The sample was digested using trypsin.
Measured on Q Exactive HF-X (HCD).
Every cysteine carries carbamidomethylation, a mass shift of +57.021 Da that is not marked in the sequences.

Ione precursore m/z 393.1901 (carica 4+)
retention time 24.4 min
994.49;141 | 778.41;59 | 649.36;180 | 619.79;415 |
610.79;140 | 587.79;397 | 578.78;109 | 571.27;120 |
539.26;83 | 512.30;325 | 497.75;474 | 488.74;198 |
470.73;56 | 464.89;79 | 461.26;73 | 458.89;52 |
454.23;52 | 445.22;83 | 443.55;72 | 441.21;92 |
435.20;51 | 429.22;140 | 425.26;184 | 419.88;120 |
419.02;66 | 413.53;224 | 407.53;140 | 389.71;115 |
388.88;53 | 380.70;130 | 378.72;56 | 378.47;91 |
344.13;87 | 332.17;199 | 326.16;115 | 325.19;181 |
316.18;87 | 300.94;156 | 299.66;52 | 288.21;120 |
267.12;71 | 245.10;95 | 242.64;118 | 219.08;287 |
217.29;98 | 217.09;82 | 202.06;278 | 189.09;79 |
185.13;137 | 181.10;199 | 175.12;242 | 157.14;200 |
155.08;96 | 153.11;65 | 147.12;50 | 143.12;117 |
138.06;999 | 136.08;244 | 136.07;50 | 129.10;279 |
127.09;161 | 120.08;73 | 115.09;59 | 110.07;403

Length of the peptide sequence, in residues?
13 residues in total.

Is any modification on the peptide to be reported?
Yes, record oxidation on M3 and oxidation on M5.

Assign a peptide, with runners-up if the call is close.
LAM[Oxidation]PM[Oxidation]SEEHSHLR
Probability: 0.99
Lower-ranked matches: -

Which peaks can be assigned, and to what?
immonium H at 110.07, a2 at 157.14, y1 at 175.12, b2 at 185.13, internal-SE-CO at 189.09, internal-SE at 217.09, internal-AM[Oxidation] at 219.08, internal-M[Oxidation]P at 245.10, y2 at 288.21, y5-H2O 2+ at 316.18, y5 2+ at 325.19, b3 at 332.17, y6-H2O 2+ at 380.70, y6 2+ at 389.71, y10 3+ at 413.53, y3 at 425.26, b4 at 429.22, y7-H2O 2+ at 445.22, y7 2+ at 454.23, y8-H2O 2+ at 488.74, y8 2+ at 497.75, y4 at 512.30, y9-CH4SO 2+ at 539.26, y9 2+ at 571.27, y10-CH4SO 2+ at 587.79, y10-H2O 2+ at 610.79, y10 2+ at 619.79, y5 at 649.36, y6 at 778.41, y8 at 994.49

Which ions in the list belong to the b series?
b2, b3 and b4.

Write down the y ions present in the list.
y1, y2, y3, y4, y5, y6, y7, y8, y9 and y10.

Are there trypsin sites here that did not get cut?
Missed sites: 0.